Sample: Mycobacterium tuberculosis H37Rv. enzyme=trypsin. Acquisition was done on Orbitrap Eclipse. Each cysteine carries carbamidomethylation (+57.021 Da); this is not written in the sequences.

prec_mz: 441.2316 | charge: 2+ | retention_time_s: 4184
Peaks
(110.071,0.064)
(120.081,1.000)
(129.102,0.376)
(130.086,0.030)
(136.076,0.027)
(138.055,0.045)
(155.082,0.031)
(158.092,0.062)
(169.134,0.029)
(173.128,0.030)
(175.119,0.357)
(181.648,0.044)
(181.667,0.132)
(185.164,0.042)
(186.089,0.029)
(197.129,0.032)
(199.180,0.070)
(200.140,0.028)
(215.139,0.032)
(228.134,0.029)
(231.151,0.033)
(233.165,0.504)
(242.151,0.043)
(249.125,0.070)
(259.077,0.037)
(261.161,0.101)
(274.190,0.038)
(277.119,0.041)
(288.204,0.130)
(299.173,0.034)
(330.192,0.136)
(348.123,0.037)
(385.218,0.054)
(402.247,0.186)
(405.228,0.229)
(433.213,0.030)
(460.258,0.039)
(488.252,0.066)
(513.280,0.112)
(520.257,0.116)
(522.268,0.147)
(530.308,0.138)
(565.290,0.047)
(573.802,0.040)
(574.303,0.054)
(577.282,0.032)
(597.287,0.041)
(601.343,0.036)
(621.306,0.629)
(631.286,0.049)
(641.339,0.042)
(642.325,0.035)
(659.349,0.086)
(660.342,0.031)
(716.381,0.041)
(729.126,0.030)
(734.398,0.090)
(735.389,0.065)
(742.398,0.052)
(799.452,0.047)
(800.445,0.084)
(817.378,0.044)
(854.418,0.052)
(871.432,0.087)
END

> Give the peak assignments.
y1 +R (175.119), y2 +V (274.190), y3 +M (405.228), y4 +D (520.257), y5 +T (621.306), y6 +L (734.398), b2 +FL (261.161), y1-NH3 (158.092), y6-H2O (716.381), a2 (233.165), int LT-H2O (197.129), int LT (215.139), int TDM (348.123), immonium F (120.081)

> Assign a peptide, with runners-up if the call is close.
FLTDMVR [high, 99%]

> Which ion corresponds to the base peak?
Ion immonium F is the peak at m/z 120.081: the immonium ion of phenylalanine.

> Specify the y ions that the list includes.
y1, y2, y3, y4, y5 and y6.